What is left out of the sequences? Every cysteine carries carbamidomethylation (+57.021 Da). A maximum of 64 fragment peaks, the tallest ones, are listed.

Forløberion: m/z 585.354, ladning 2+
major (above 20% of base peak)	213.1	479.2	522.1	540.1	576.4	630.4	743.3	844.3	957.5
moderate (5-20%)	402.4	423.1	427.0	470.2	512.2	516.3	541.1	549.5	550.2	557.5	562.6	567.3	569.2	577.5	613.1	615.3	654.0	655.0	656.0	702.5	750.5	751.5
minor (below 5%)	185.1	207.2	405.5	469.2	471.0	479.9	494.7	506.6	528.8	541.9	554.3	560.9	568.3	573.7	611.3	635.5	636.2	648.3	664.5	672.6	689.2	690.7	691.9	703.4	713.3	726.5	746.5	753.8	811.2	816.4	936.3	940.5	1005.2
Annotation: y4 (402.4); y5 (516.3); y6 (630.4); y7 (743.3); y8 (844.3); y8^2 (423.1); y9 (957.5); y9^2 (479.2); b2 (213.1); y9-NH3 (940.5); y9-H2O^2 (470.2); b7-H2O (750.5); a2 (185.1); a5 (512.2); precursor-H2O^2 (576.4)
ID: IVLTINNPASK (0.99)
PTMs: none | Elemental formula: C52H92N14O16 | Calculated monoisotopic mass: 1168.6816 Da | Matched intensity: 59%

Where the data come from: Sample source (organism): Oryza sativa. Sample conditions: material: undifferentiated cultured cells; extract: tryptic digest; fraction: IEF fraction 5. The digestion used trypsin. Mass spectrometer used: LTQ Orbitrap. Low-resolution MS/MS; allow 0.5 m/z on fragment masses.